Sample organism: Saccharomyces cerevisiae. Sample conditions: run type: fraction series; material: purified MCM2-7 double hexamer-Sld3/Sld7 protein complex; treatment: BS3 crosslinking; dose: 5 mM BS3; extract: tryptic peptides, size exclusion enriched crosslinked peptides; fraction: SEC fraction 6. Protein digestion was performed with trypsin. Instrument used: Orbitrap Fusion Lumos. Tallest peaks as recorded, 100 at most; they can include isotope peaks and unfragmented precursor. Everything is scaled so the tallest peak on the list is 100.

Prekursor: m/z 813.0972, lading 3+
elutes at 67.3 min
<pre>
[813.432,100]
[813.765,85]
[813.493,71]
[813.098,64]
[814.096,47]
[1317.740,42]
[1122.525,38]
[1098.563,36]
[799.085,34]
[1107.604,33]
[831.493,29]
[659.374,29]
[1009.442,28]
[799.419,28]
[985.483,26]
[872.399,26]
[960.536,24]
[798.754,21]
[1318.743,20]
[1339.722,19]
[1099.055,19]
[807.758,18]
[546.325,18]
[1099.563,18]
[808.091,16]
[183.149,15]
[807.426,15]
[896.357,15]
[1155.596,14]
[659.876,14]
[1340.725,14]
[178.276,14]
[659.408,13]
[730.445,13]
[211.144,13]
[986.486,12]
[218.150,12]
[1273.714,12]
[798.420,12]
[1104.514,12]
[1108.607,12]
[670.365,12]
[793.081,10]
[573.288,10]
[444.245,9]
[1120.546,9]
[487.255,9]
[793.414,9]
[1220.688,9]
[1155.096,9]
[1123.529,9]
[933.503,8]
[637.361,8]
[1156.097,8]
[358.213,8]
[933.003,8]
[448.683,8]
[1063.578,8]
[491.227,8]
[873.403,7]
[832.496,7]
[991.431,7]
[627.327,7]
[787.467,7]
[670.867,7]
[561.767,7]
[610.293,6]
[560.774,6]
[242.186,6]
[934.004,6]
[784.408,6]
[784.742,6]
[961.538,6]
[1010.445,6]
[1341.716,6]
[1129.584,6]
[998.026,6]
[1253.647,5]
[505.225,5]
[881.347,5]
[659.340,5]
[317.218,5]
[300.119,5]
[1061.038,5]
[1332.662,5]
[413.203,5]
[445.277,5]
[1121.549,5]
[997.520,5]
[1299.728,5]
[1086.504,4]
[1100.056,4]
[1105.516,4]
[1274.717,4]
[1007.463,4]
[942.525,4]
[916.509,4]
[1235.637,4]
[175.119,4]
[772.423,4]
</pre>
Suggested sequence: KLSDEPSDIIPLFETAITQVAK, carrying a sodium ion in place of a proton (+21.982 Da) at an undetermined site (90%)
Organism: Saccharomyces cerevisiae; Neutral mass: 2436.270 Da
Fragment ions: int. IP-CO at 183.15, int. IP at 211.14, y2+ at 218.15, b2+ at 242.19, y3+ at 317.22, int. PLF at 358.21, b4+ at 444.25, y4+ at 445.28, int. PLFE at 487.26, y5+ at 546.33, b10++ at 560.77, b5+ at 573.29, int. PLFETA at 659.34, y12++ at 659.37, y6+ at 659.41, y12++ iso1 at 659.88, y7+ at 730.45, precursor-NH3+++ at 807.43, precursor-NH3+++ iso1 at 807.76, precursor-NH3+++ iso2 at 808.09, precursor+++ at 813.10, precursor+++ iso1 at 813.43, precursor+++ iso2 at 813.77, precursor+++ iso3 at 814.10, y8+ at 831.49, y8+ iso1 at 832.50, y17++ at 933.00, y17++ iso1 at 933.50, y17++ iso2 at 934.00, y9-H2O+ at 942.53, y9+ at 960.54, y9+ iso1 at 961.54, y18++ at 997.52, y18++ iso1 at 998.03, b9+ at 1007.46, b19++ at 1061.04, y20++ at 1098.56, y20++ iso1 at 1099.06, y20++ iso2 at 1099.56, y20++ iso3 at 1100.06, y10+ at 1107.60, y10+ iso1 at 1108.61, b10+ at 1120.55, b10+ iso1 at 1121.55, y21++ at 1155.10, y21++ iso1 at 1155.60, y21++ iso2 at 1156.10, y11+ at 1220.69, y12-H2O+ at 1299.73, y12+ at 1317.74, y12+ iso1 at 1318.74